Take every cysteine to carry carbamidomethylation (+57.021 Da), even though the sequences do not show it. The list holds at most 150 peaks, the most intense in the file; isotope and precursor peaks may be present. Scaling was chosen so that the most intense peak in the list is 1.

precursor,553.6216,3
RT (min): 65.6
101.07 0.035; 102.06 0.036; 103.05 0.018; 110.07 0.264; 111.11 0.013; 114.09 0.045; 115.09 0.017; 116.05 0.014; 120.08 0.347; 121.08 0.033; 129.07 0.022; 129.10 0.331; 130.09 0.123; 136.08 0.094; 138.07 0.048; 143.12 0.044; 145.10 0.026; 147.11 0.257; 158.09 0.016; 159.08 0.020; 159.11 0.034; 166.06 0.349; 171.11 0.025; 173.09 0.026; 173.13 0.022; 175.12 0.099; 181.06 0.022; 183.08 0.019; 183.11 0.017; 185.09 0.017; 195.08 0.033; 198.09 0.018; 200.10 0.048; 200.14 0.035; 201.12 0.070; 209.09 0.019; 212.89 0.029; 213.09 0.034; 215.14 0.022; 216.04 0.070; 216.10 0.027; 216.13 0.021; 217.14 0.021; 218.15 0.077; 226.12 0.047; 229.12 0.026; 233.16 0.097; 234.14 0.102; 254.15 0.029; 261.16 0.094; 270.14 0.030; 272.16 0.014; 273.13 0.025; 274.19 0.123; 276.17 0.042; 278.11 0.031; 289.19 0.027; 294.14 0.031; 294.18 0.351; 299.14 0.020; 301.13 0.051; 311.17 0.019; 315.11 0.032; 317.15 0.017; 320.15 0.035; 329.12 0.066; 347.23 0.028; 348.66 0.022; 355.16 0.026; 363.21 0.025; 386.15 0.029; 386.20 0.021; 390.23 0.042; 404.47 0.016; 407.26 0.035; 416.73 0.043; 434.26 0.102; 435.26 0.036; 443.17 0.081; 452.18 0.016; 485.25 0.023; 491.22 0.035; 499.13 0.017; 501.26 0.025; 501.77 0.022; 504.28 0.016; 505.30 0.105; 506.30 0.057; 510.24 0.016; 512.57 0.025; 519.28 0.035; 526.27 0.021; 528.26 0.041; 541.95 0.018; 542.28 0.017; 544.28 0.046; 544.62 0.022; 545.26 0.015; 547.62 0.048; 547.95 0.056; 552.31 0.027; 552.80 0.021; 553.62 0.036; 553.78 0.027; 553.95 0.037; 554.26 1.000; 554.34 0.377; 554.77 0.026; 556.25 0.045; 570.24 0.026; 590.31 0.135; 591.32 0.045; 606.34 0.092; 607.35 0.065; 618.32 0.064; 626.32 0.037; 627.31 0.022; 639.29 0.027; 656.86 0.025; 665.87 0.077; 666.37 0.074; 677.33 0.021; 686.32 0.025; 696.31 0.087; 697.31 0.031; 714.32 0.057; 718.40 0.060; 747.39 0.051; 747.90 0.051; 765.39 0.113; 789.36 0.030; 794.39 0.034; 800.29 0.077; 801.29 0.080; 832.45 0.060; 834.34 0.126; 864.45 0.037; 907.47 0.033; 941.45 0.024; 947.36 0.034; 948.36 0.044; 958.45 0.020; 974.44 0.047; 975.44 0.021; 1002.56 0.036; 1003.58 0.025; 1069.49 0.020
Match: [+27.9949]-HYGGLTGLNKAETAAK
Est. probability: 90%
Modified residues: formylation on the N-terminus
Elemental formula: C72H115N21O24
Precursor mass error: +0.4 ppm
Matched intensity: 40%
Bonds covered: 15 of 15
Fragment ions: [(102.06, "Imm-E"), (110.07, "Imm-H"), (129.10, "y1-H2O"), (130.09, "y1-NH3"), (136.08, "Imm-Y"), (138.07, "a1"), (143.12, "internal GL-CO"), (145.10, "y3++"), (147.11, "y1"), (159.08, "internal TG"), (166.06, "b1"), (171.11, "internal GL"), (173.09, "internal TA"), (200.14, "y2-H2O"), (201.12, "y2-NH3"), (215.14, "internal LT"), (218.15, "y2"), (272.16, "y3-NH3"), (278.11, "internal YGG"), (289.19, "y3"), (301.13, "a2"), (320.15, "b6-H2O++"), (329.12, "b2"), (348.66, "b7-H2O++"), (386.15, "b3"), (386.20, "internal TGLN"), (390.23, "y4"), (416.73, "y8++"), (443.17, "b4"), (501.26, "y5-H2O"), (501.77, "y10++"), (519.28, "y5"), (526.27, "b10-H2O++"), (528.26, "a5"), (547.62, "p-H2O+++"), (547.95, "p-NH3+++"), (553.62, "p+++"), (553.95, "p+++ isotope"), (556.25, "b5"), (590.31, "y6"), (591.32, "y6 isotope"), (626.32, "b12-H2O++"), (639.29, "b6-H2O"), (656.86, "y14-H2O++"), (665.87, "y14++"), (666.37, "y14++ isotope"), (677.33, "b13-NH3++"), (686.32, "a7"), (696.31, "b7-H2O"), (697.31, "b7-H2O isotope"), (714.32, "b7"), (718.40, "y7"), (747.39, "y15++"), (747.90, "y15++ isotope"), (832.45, "y8"), (941.45, "b9"), (1002.56, "y10")]

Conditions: This one is from Mus musculus. The digesting enzyme was trypsin.